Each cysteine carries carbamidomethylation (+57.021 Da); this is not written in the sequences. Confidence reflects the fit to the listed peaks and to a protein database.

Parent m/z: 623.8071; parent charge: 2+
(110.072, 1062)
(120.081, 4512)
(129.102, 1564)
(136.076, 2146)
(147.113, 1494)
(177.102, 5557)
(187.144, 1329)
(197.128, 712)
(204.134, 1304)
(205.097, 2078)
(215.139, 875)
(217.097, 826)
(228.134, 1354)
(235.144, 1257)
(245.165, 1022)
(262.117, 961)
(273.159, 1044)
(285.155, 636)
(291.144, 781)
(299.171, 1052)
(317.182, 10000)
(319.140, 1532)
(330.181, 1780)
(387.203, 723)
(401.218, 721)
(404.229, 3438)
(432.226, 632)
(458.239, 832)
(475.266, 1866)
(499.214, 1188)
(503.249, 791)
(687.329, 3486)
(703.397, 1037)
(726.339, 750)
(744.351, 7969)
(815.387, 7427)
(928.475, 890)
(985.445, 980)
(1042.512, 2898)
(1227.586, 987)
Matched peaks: 120.081 -> immonium F; 129.102 -> y1-H2O; 147.113 -> y1; 177.102 -> a2; 204.134 -> y2; 205.097 -> b2; 228.134 -> internal GGL; 262.117 -> b3; 291.144 -> a4; 299.171 -> y3-H2O; 317.182 -> y3; 319.140 -> b4; 404.229 -> a5; 432.226 -> b5; 503.249 -> y5; 687.329 -> y7; 726.339 -> y8-H2O; 744.351 -> y8; 815.387 -> y9; 928.475 -> y10; 1042.512 -> y12
Suggested sequence: GFGGLAGPSGEP[Oxidation]GK (prob. 0.90)
Mass error: +0.5 ppm | Intensity explained: 74% | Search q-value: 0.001

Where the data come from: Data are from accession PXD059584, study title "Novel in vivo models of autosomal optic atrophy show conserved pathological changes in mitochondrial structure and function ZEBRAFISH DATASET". Derived from Danio rerio. Conditions of this sample: material: larval heads. The digest was prepared with trypsin. The spectra were recorded on Q Exactive. Fragment m/z values are singly charged equivalents where a charge could be assigned, and as recorded otherwise.